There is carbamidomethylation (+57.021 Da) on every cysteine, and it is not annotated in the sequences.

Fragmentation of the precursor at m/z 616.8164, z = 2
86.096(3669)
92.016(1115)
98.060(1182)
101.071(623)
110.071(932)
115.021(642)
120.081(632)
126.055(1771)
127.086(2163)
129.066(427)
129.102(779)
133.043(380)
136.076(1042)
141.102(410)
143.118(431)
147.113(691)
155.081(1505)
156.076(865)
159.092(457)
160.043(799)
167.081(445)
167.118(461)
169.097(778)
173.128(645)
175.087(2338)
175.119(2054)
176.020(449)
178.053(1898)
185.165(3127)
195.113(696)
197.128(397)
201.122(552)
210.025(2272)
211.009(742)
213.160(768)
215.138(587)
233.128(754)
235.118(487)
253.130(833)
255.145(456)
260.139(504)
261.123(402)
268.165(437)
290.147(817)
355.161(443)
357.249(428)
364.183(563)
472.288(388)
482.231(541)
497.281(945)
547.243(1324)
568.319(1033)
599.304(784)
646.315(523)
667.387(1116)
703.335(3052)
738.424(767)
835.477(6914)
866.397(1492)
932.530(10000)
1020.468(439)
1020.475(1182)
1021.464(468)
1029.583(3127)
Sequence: LVGPYGVQEDR (firm)
Mods: none
Elemental formula: C54H85N15O18
Calculated mass: 1231.6197 Da
Precursor error: -1.2 ppm
Bond coverage: 8 of 10
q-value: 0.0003
Taxon: Mus musculus
Peak annotations: 86.096: L/I immonium; 101.071: Q immonium; 136.076: Y immonium; 175.119: y_1; 185.165: a_2; 213.160: b_2; 290.147: y_2; 482.231: y_8^2; 547.243: y_4; 646.315: y_5; 703.335: y_6; 866.397: y_7; 1020.475: y_9

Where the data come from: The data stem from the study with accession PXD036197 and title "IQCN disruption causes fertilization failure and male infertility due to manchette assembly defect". Biological source: Mus musculus. Recorded for this sample: strain: C57BL/6J; material: testis; time: 8 weeks of age; extract: calmodulin immunoprecipitation eluate. Proteins were digested with trypsin. Spectra from Q Exactive HF. Processing: isotope clusters collapsed and converted to charge 1; other peaks left as measured.